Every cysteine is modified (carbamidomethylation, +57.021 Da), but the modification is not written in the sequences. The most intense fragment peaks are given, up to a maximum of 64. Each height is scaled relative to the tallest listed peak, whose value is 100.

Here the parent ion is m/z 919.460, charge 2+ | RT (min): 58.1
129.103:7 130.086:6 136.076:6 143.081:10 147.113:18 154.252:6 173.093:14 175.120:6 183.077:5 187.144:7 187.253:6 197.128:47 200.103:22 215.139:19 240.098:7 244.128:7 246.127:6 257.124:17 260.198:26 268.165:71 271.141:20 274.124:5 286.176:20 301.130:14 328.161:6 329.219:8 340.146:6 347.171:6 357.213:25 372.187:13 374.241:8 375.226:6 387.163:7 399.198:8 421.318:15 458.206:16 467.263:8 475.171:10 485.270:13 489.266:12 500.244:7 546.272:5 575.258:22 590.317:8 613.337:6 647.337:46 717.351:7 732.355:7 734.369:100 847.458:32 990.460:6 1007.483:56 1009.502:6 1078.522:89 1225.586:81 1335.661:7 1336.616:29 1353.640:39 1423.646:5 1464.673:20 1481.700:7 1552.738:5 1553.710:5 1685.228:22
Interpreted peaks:
  147.113 y1
  260.198 y2
  375.226 y3
  489.266 y4
  590.317 y5
  647.337 y6
  734.369 y7
  847.458 y8
  1007.483 y9
  1078.522 y10
  1225.586 y11
  1353.640 y12
  1481.700 y13
  1552.738 y14
  215.139 b2
  286.176 b3
  357.213 b4
  485.270 b5
  613.337 b6
  129.103 y1-H2O
  130.086 y1-NH3
  717.351 y7-NH3
  990.460 y9-NH3
  1336.616 y12-NH3
  1464.673 y13-NH3
  732.355 y13-H2O^2+
  197.128 b2-H2O
  268.165 b3-H2O
  467.263 b5-H2O
  187.144 a2
  329.219 a4
  143.081 int AA
  173.093 int TA
  200.103 int AQ
  244.128 int TAA
  246.127 int CI-CO
  257.124 int QQ
  271.141 int AAQ
  274.124 int CI
  328.161 int AQQ
  347.171 int QFA
  372.187 int TAAQ
  399.198 int AAQQ
Best match: LTAAQQFACISGTNDLK - 99%
Molecular formula: C78H128N22O27S
Theoretical neutral mass: 1836.9040 Da
Intensity explained: 84%
Backbone bonds with an ion: 15 of 16
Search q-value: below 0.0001
Species: Drosophila melanogaster
Precursor neutral mass: 1836.905 Da

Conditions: Material from Drosophila melanogaster was analysed. Experimental condition: material: flight muscle. Enzyme: trypsin. The spectra come from Q Exactive HF, and fragmentation was by HCD.